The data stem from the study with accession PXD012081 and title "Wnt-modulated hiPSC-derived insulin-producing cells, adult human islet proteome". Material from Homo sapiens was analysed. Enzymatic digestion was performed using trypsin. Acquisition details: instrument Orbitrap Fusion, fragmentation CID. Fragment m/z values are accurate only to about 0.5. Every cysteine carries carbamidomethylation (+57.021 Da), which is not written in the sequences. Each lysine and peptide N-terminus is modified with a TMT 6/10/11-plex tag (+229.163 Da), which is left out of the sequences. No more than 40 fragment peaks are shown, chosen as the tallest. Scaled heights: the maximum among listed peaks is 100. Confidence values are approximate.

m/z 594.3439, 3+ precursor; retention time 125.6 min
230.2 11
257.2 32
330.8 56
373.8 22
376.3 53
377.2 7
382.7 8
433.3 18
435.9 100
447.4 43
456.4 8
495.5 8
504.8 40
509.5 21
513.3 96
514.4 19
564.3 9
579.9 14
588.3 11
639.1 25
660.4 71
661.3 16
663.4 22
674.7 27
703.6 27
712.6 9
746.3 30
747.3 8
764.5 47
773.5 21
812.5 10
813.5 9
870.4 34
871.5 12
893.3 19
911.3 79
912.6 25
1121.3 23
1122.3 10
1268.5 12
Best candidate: NYGVTFPIFHK, high, 99%
Chemical formula: C81[13C]8H131N17[15N]2O19 | Precursor mass error: +1.2 ppm | Bonds covered: 8 of 10 | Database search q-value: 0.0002 | Taxon: Homo sapiens | Precursor neutral mass: 1780.010 Da | Order not fixed by the main ion series: N1-G3
Marked peaks: 435.9 = y5^2+, 513.3 = y2, 911.3 = b6, 660.4 = y3, 330.8 = y3^2+, 376.3 = y1, 764.5 = b5, 447.4 = b6-18^2+, 504.8 = b7^2+, 870.4 = y5, 257.2 = y2^2+, 703.6 = b10^2+, 373.8 = b5-18^2+ or y7^3+, 663.4 = b4, 773.5 = y4, 509.5 = y6^2+, 514.4 = y2 isotope, 661.3 = y3 isotope, 871.5 = y5 isotope, 1268.5 = b9, 588.3 = precursor-18^3+, 564.3 = b3, 382.7 = b5^2+, 456.4 = b6^2+, 377.2 = y1 isotope